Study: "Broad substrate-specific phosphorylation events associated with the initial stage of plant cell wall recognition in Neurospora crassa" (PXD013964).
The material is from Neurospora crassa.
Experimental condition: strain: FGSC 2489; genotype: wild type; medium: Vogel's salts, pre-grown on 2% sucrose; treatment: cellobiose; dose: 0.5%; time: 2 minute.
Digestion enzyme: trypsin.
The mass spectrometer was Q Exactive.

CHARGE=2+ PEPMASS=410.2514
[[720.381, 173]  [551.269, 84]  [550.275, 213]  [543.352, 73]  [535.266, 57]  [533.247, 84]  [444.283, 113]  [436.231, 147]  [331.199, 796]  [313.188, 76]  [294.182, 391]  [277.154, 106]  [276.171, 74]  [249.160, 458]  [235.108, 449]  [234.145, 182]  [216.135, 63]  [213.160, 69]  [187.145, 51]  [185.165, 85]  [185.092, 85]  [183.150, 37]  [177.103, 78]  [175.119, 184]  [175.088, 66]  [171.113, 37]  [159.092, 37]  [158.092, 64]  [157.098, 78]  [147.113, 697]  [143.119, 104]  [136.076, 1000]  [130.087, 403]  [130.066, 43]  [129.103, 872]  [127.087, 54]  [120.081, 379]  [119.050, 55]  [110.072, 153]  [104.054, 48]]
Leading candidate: YIVLPSK 0.99
Mods: none
Formula: C40H66N8O10
Calculated mass: 818.4902 Da
Protein: Indoleamine 2,3-dioxygenase (NCU05752, Q7S4S0)
Residues the ladder does not order: Y1-I2
Labelled peaks: y1 +K at 147.113; y2 +S at 234.145; y3 +P at 331.199; y4 +L at 444.283; y5 +V at 543.352; b2 +YI at 277.154; y1-H2O at 129.103; y1-NH3 at 130.087; y2-H2O at 216.135; y3-H2O at 313.188; a2 at 249.160; int(PS-CO) at 157.098; int(PS) at 185.092; int(IV-CO) at 185.165; int(IV) at 213.160; imm(Y) at 136.076